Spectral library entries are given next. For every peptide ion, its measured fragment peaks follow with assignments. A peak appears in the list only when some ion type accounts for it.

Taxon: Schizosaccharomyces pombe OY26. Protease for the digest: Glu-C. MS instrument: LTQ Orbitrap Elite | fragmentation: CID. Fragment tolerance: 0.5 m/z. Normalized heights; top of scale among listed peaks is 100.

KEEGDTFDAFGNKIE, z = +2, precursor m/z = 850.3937
389.26 8 y3
542.27 9 y5-H2O or b5-NH3
559.19 19 b5
560.25 26 y5
707.31 11 y6
761.27 8 y7-NH3
777.00 100 b14^2
778.33 36 y7
779.41 19 y7 M+1
807.32 17 b7
876.43 7 y8-NH3
893.42 17 y8
894.47 9 y8 M+1
922.36 54 b8
923.36 22 b8 M+1
975.43 10 b9-H2O
993.35 28 b9
994.36 20 b9 M+1
1040.59 9 y9
1123.46 8 b10-NH3 or y10-H2O
1140.47 47 b10
1141.46 42 y10
1142.44 16 y10 M+1
1197.45 12 b11
1311.50 26 b12
1312.45 14 b12 M+1
1313.52 16 y12
1314.46 8 y12 M+1
1424.54 9 y13-H2O
1439.60 13 b13
1440.56 7 b13 M+1
1442.59 19 y13
1571.60 14 y14
1572.64 8 y14 M+1
Confidence: 0.99

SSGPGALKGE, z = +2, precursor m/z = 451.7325
148.00 8 y1
175.05 7 b2
205.04 11 y2
214.06 11 b3-H2O
333.25 24 y3
336.27 96 y7^2
364.77 100 y8^2
408.50 11 y9^2
517.37 17 y5
552.37 7 b7-H2O
570.40 7 b7
574.40 32 y6
575.36 7 y6 M+1
671.39 30 y7
672.43 8 y7 M+1
698.42 9 b8
728.50 31 y8
729.43 10 y8 M+1
Confidence: 0.99